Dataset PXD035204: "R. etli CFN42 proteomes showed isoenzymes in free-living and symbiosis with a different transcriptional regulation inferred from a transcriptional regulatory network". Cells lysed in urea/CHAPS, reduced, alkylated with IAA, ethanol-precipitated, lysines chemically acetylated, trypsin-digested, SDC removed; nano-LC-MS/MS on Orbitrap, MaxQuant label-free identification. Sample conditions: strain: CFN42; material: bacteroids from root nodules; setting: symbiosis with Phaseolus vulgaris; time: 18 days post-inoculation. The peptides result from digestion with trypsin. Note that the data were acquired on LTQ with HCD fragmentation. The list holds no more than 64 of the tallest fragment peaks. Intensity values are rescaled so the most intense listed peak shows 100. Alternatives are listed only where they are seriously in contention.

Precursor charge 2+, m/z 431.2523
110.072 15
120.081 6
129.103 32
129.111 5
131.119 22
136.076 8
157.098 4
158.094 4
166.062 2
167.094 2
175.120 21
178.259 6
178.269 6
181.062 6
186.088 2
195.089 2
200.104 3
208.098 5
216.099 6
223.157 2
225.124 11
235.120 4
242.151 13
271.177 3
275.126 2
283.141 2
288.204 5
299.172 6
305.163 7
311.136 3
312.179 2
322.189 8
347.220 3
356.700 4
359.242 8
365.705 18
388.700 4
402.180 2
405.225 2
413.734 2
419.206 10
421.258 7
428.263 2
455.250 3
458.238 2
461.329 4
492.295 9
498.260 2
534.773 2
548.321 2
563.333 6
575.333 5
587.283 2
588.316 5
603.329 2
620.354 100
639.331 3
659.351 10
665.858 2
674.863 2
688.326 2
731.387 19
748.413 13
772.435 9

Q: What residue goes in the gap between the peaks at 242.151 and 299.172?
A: The residue mass of glycine (G) is 57.021, which matches the gap of 57.021.

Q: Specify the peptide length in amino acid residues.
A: Peptide length = 8 residues.

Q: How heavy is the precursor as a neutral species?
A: 860.490 Da [(m/z − 1.00728) × 2].

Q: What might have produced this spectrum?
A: LQGAAVFR
Confidence: 0.99
Close rivals: none in contention

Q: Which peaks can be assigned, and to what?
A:
ion	m/z
imm F	120.081
y1-NH3	158.094
y1	175.120
internal-QG	186.088
internal-GAA	200.104
b2-NH3	225.124
b2	242.151
a3	271.177
b3	299.172
y2-NH3	305.163
y2	322.189
y3	421.258
y4	492.295
y5	563.333
y6-NH3	603.329
y6	620.354
y7-NH3	731.387
y7	748.413